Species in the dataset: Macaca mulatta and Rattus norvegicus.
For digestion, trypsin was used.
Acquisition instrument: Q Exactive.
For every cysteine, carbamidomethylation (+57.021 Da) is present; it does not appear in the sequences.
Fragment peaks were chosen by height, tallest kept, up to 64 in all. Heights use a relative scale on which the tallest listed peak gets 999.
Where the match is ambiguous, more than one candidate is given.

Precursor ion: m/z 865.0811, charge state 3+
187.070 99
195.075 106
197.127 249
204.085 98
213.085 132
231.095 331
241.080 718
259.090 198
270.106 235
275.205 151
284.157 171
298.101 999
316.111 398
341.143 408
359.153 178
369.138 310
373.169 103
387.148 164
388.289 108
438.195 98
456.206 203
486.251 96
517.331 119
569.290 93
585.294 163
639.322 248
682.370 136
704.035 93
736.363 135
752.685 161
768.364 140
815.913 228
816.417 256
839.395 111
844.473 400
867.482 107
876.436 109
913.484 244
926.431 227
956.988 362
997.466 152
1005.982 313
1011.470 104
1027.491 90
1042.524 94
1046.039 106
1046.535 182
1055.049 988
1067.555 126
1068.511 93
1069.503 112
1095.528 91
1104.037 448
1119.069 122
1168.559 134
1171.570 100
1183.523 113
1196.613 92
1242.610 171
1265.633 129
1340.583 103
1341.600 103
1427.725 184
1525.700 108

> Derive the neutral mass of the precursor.
2592.221 Da; that is (m/z − 1.00728) times 3.

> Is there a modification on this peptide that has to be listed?
Yes. To be listed: phosphorylation on S17.

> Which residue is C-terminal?
Lysine, K.

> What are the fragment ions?
275.205 -> y2, 388.289 -> y3, 517.331 -> y4, 844.473 -> y7, 1011.470 -> y8, 1340.583 -> y11, 1525.700 -> y13, 876.436 -> y15(2+), 1005.982 -> y18(2+), 1104.037 -> y20(2+), 259.090 -> b2, 316.111 -> b3, 387.148 -> b4, 1068.511 -> b11, 913.484 -> y8-H3PO4, 1042.524 -> y9-H3PO4, 1171.570 -> y10-H3PO4, 1242.610 -> y11-H3PO4, 1427.725 -> y13-H3PO4, 956.988 -> y18-H3PO4(2+), 997.466 -> y18-NH3(2+), 1055.049 -> y20-H3PO4(2+), 1095.528 -> y20-NH3(2+), 1119.069 -> y22-H3PO4(2+), 241.080 -> b2-H2O, 298.101 -> b3-H2O, 369.138 -> b4-H2O, 231.095 -> a2, 359.153 -> a4, 187.070 -> int(EG), 197.127 -> int(PV), 284.157 -> int(PVS), 373.169 -> int(SGDL), 456.206 -> int(PVSGD), 569.290 -> int(PVSGDL)

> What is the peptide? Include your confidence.
EEGAPVSGDLLGKAEES(ph)PTEELKK
Reliability: high, 99%

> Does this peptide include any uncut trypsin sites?
2; cleavage was missed after K13 and K23.